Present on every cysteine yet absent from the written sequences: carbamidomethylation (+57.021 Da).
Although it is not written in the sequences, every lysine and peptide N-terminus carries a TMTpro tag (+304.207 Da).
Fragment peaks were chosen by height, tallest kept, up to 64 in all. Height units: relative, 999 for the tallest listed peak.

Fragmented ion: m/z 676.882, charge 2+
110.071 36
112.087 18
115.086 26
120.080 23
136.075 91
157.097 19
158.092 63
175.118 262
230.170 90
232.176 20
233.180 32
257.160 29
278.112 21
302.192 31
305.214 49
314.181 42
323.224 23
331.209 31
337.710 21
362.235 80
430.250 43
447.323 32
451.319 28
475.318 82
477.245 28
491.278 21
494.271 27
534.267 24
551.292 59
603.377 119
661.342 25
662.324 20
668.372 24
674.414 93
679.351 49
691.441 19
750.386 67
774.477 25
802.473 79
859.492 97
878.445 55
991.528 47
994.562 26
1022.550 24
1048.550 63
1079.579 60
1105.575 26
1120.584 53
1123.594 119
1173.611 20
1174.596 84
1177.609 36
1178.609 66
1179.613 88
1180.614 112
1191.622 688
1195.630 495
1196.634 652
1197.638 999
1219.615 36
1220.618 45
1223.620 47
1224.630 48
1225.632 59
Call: GLQAQGYGVR, probability 99%
Formula: C53[13C]7H98N16[15N]2O17
Theoretical neutral mass: 1351.7533 Da
Ion assignments: {"175.118": "y1", "331.209": "y3", "494.271": "y4", "551.292": "y5", "679.351": "y6", "750.386": "y7", "878.445": "y8", "991.528": "y9", "362.235": "b1", "475.318": "b2", "603.377": "b3", "674.414": "b4", "802.473": "b5", "859.492": "b6", "1022.550": "b7", "1079.579": "b8", "158.092": "y1-NH3", "257.160": "y2-NH3", "314.181": "y3-NH3", "477.245": "y4-NH3", "534.267": "y5-NH3", "662.324": "y6-NH3", "447.323": "a2", "774.477": "a5", "994.562": "a7", "668.372": "prec-NH3^2", "278.112": "int. GYG", "112.087": "immonium R-NH3", "136.075": "immonium Y", "305.214": "cleaved tag"}

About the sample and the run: The material is from Homo sapiens. Protease: trypsin. Peptides were fragmented with HCD and the spectra were recorded on Orbitrap Exploris 480.